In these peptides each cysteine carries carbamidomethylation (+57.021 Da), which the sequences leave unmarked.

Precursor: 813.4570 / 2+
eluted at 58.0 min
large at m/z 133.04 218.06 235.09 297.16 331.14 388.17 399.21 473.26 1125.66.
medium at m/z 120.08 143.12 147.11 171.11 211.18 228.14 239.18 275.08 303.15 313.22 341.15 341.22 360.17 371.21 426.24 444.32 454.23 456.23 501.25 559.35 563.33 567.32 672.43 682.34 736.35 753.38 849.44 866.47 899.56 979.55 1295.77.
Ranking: {"GLCGIPENLIDALLK": "99%"}
Mods: only the fixed ones
Formula: C72H124N18O22S
Mass error: +8.4 ppm
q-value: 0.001
Protein's organism: Homo sapiens
Neutral mass: 1624.899 Da
Order taken from the database: G1-L2, P6-E7, N8-L9, A12-L14
Identified fragments: {"Imm-C(cam)": 133.04, "a2": 143.12, "y1": 147.11, "b2": 171.11, "int CG": 218.06, "int NL": 228.14, "a3": 303.15, "b3": 331.14, "int PEN": 341.15, "int NLI": 341.22, "a4": 360.17, "b4": 388.17, "y4": 444.32, "int IPEN": 454.23, "a5": 473.26, "b5": 501.25, "y5": 559.35, "y10^2": 563.33, "int PENLI": 567.32, "y6": 672.43, "int PENLID": 682.34, "y8": 899.56, "y10": 1125.66, "y12": 1295.77}

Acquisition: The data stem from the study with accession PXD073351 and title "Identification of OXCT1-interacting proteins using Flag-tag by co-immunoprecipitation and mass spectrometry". Organism(s): Homo sapiens. The sample: strain: Huh7; material: cells; extract: Flag immunoprecipitate, in-gel trypsin digest. The digesting enzyme was trypsin. Spectra were acquired by HCD fragmentation; the instrument was Q Exactive HF-X.